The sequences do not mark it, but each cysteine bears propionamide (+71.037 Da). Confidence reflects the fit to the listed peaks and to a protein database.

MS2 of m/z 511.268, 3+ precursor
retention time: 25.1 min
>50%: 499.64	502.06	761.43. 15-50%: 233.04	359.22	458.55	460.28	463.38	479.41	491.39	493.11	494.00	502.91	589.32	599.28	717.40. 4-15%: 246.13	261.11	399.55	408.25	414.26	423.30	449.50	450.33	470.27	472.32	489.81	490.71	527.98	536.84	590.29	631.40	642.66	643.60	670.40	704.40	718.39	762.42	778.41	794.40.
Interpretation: QKDMIAQQETIAR
Conf.: very strong
Lower-ranked matches: n/a
Molecular formula: C63H110N20O22S; Monoisotopic mass: 1530.7824 Da; Intensity explained: 30%; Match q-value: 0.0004
Annotated peaks: 246.13: y2, 359.22: y3, 460.28: y4, 589.32: y5, 717.40: y6, 423.30: y7++, 408.25: b7++, 472.32: b8++, 536.84: b9++, 599.28: b5-NH3, 463.38: b8-H2O++, 527.98: b9-H2O++, 590.29: y5 iso1, 718.39: y6 iso1

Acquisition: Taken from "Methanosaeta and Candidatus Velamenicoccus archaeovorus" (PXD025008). The sample: run type: fraction series; organism: Methanosaeta and Candidatus Velamenicoccus archaeovorus (enrichment culture); material: cells; medium: methanogenic medium with limonene as carbon source; fraction: gel slice 10. Digestion enzyme: trypsin. Measured on LTQ Orbitrap Velos (CID). Expect fragment mass errors of up to 0.5 m/z.